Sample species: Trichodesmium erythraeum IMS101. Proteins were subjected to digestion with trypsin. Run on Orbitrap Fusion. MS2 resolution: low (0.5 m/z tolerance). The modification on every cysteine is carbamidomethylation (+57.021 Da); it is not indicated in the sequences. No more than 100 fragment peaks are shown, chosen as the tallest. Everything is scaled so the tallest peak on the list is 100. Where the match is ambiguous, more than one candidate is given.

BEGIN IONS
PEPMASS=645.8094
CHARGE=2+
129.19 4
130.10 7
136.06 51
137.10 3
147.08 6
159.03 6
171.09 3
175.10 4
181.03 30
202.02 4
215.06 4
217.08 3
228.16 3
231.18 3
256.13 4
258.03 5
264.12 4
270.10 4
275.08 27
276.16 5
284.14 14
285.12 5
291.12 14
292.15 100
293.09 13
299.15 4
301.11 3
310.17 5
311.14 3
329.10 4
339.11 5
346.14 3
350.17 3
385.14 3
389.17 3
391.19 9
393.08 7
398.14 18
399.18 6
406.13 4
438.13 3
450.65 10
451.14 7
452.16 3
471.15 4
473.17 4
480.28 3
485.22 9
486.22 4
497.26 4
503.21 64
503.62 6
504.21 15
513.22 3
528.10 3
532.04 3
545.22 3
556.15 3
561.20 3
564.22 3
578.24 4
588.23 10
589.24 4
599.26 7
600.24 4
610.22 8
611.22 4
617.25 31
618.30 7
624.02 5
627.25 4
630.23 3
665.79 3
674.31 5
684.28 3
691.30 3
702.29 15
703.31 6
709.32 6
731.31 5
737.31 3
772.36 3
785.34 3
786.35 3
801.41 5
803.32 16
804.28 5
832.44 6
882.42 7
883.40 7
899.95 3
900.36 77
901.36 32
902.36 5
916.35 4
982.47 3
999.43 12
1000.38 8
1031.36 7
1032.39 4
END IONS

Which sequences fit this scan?
1) YQVPWNPDGSK [99%]

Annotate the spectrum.
b2+ = 292.15; y8+ = 900.36; y5+ = 503.21; y8+ M+1 = 901.36; y6+ = 617.25; b2-NH3+ = 275.08; y7+ = 803.32; y3+ = 291.12; y9+ = 999.43; y8++ = 450.65; y5-H2O+ = 485.22; b3+ = 391.19; y8-H2O+ = 882.42; y1-NH3+ = 130.10; y6-H2O+ = 599.26; y6+ M+1 = 618.30; y1+ = 147.08; immonium W = 159.03; y7+ M+1 = 804.28; b5+ = 674.31; y4+ = 406.13; a2+ = 264.12; b4-NH3+ = 471.15; y7-H2O+ = 785.34; y4-NH3+ = 389.17; y2-NH3+ = 217.08

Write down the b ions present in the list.
b2, b3 and b5.